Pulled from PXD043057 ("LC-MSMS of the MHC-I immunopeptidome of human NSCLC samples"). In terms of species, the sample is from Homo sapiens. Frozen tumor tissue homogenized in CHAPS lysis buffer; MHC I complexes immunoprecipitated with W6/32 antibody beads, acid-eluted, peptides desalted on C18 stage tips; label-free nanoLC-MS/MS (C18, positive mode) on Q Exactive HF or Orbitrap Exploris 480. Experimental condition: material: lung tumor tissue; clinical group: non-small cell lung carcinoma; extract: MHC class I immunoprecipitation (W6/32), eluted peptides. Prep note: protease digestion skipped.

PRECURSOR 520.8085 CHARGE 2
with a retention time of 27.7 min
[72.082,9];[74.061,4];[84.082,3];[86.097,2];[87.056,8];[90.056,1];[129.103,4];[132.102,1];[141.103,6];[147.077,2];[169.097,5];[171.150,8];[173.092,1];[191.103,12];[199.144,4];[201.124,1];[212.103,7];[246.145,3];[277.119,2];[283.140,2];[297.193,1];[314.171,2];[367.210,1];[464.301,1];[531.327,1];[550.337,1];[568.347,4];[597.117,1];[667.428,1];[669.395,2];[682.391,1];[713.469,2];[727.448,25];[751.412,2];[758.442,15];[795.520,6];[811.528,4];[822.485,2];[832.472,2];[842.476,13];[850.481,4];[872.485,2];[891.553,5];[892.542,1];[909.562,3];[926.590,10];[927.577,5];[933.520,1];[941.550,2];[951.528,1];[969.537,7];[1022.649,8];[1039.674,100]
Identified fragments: imm(V) 72.08 | imm(K-NH3) 84.08 | y1-H2O 129.10 | a2 171.15 | b2 199.14 | b3 314.17 | y4 531.33 | y6 727.45 | y7 842.48 | y8 941.55
Ranked matches: {"VVDPVVREK": 0.99}
Mods: none
Molecular formula: C46H81N13O14
Error: -0.1 ppm
Share of listed intensity explained: 22%
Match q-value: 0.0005
From protein: Histone deacetylase 9 (HDAC9, Q9UKV0)
Residues: 36-44
Measured neutral mass: 1039.602 Da
Likely co-fragmented peptide: APNPAKATVTA (2+, m/z 520.79): y1 90.06 | b2 169.10 | y2 191.10 | b3 283.14 | b8 751.41 | y8 758.44 | b9 850.48 | y9 872.49 | b10 951.53 | y10 969.54